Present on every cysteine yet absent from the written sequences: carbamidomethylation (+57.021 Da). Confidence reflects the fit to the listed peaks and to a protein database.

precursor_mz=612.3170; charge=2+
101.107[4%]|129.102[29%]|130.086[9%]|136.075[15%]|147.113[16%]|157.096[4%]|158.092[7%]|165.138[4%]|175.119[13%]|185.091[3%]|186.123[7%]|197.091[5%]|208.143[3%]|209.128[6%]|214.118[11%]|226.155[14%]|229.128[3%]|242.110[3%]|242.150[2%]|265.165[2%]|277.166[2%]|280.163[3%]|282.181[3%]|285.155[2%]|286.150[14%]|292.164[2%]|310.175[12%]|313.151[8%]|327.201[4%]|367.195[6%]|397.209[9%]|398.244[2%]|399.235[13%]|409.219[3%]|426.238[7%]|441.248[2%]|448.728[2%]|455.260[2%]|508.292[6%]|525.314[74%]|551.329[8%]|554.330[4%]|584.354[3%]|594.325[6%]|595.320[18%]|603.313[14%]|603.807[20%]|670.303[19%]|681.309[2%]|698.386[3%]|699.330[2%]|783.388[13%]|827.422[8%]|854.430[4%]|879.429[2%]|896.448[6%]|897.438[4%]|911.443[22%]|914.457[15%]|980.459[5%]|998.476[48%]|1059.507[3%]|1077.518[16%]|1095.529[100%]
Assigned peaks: 101.107 a1; 129.102 y1-H2O; 130.086 y1-NH3; 136.075 Y immonium; 147.113 y1; 157.096 internal PS-CO; 185.091 internal PS; 208.143 b2-H2O; 209.128 b2-NH3; 226.155 b2; 242.150 internal GAL; 292.164 y2-H2O; 310.175 y2; 313.151 internal PSGA; 397.209 y3; 441.248 b5; 448.728 b10-H2O²⁺; 554.330 b6; 594.325 b7-NH3; 603.313 precursor-H2O²⁺; 603.807 precursor-NH3²⁺; 670.303 y6; 698.386 b8; 783.388 y7; 827.422 b9; 854.430 y8; 896.448 b10-H2O; 897.438 b10-NH3; 911.443 y9; 914.457 b10; 980.459 y10-H2O; 998.476 y10; 1059.507 b11-H2O; 1077.518 b11; 1095.529 y11
Proposed sequence: KPSGALGSESYK (99%)
Molecular formula: C53H86N14O19
Calculated monoisotopic mass: 1222.6194 Da
Precursor mass error: +0.1 ppm
Explained intensity: 66%
Bonds covered: 10 of 11
Order not shown by the fragments: G7-S8

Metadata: Proteins were cut into peptides with trypsin. MS/MS acquired on Orbitrap Fusion Lumos.